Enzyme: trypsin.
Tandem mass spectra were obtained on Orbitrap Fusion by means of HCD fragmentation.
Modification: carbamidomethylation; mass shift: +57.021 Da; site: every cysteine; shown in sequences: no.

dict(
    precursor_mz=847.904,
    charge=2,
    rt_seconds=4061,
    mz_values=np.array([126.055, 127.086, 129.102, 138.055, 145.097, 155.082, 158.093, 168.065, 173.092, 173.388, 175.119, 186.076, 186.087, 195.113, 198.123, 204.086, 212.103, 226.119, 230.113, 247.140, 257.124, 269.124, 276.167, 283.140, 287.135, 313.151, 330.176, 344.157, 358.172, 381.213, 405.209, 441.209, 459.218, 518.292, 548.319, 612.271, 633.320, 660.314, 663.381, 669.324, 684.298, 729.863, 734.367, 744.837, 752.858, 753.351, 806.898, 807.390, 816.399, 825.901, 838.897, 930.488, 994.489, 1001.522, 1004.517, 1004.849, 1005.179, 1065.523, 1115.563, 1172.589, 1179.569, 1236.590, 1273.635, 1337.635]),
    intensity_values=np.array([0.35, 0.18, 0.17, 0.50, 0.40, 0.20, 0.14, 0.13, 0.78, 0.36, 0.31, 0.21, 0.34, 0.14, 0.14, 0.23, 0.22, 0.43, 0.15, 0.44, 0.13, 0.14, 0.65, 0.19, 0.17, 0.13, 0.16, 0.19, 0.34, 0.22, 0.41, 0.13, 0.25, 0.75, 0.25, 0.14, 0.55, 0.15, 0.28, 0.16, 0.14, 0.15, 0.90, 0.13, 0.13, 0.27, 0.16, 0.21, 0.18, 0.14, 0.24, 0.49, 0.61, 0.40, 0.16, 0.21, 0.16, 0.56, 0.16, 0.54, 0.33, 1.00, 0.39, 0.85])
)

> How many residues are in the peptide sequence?
A total of 16 residues.

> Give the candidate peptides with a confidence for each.
* TAGQTGNAM(ox)LTDLETR 0.99

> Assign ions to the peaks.
1236.590 -> y11 | 734.367 -> y6 | 1337.635 -> y12 | 173.092 -> b2 | 518.292 -> y4 | 276.167 -> y2 | 994.489 -> y8 | 1065.523 -> y9 | 633.320 -> y5 | 1172.589 -> y11-CH4SO | 930.488 -> y8-CH4SO | 405.209 -> y3 | 145.097 -> a2 | 1001.522 -> y9-CH4SO | 1273.635 -> y12-CH4SO | 186.087 -> int GQ | 358.172 -> b4 | 1179.569 -> y10 | 175.119 -> y1 | 753.351 -> y14-NH3²⁺ | 459.218 -> b5 | 838.897 -> prec-H2O²⁺ | 212.103 -> b3-H2O | 155.082 -> b2-H2O | 344.157 -> int GQTG | 287.135 -> int GQT | 669.324 -> y12²⁺ | 1115.563 -> y10-CH4SO | 330.176 -> a4 | 660.314 -> y12-H2O²⁺ | 230.113 -> b3 | 158.093 -> y1-NH3 | 269.124 -> int GQT-H2O | 612.271 -> b7-H2O | 684.298 -> b8-NH3 | 752.858 -> y14-H2O²⁺ | 441.209 -> b5-H2O | 257.124 -> int AGQ

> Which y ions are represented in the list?
y1, y2, y3, y4, y5, y6, y8, y9, y10, y11 and y12.

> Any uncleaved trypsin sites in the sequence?
No, none.

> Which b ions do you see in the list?
b2, b3, b4 and b5.